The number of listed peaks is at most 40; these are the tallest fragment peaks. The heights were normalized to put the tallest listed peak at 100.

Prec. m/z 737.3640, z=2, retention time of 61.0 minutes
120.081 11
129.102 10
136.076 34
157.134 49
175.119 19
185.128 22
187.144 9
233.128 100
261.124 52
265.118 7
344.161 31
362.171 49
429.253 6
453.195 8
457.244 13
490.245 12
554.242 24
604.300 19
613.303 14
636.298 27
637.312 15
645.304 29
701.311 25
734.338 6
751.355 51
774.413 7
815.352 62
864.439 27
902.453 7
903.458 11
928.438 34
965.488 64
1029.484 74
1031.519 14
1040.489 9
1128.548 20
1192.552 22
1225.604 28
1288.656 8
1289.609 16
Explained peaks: 175.119 = y1+ +R | 453.195 = y3+ +MM[Oxidation] | 554.242 = y4+ +T | 701.311 = y5+ +F | 815.352 = y6+ +N | 928.438 = y7+ +I | 1029.484 = y8+ +T | 1192.552 = y9+ +Y | 1289.609 = y10+ +P | 645.304 = y10++ | 185.128 = b2+ +AL | 490.245 = y4-CH4SO+ | 637.312 = y5-CH4SO+ | 751.355 = y6-CH4SO+ | 864.439 = y7-CH4SO+ | 965.488 = y8-CH4SO+ | 1128.548 = y9-CH4SO+ | 1225.604 = y10-CH4SO+ | 613.303 = y10-CH4SO++ | 636.298 = y10-H2O++ | 903.458 = b8-NH3+ | 157.134 = a2+ | 233.128 = int. PY-CO | 261.124 = int. PY | 265.118 = int. YT | 344.161 = int. PYT-H2O | 362.171 = int. PYT | 120.081 = imm(F) | 136.076 = imm(Y)
Matches:
1) ALPYTINFTMM[Oxidation]R (50%)
2) ALPYTINFTM[Oxidation]MR (45%)
Localization is not certain.

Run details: This sample is of Maribacter sp. MAR_2009_72 origin. Protease: trypsin. Which instrument and fragmentation? Q Exactive HF and HCD.